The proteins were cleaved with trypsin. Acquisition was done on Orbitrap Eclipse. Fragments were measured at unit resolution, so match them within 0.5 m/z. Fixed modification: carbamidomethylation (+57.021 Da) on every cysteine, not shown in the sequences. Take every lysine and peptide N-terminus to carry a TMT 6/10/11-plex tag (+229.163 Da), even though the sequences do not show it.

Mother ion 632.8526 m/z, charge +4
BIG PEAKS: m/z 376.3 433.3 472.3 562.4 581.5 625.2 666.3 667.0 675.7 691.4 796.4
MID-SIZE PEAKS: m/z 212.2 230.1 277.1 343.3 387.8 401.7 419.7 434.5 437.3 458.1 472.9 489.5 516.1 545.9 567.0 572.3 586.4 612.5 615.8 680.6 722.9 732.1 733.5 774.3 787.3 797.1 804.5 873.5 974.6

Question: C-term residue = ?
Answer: Lysine (K).

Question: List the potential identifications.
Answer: KLQDFASTIEVM(ox)EEGK
How sure: almost certain, 99%

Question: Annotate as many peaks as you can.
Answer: 376.3: y1, 433.3: y2, 562.4: y3, 691.4: y4, 419.7: y5 2+, 472.3: b4 2+, 545.9: b5 2+, 625.2: b7 2+, 675.7: b8 2+, 732.1: b9 2+, 796.4: b10 2+, 722.9: b9-H2O 2+, 581.5: b6 2+ or y8-H2O 2+, 434.5: y2 M+1

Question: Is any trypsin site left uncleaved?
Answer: Uncut after K1; total 1.

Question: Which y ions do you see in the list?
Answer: y1, y2, y3, y4 and y5.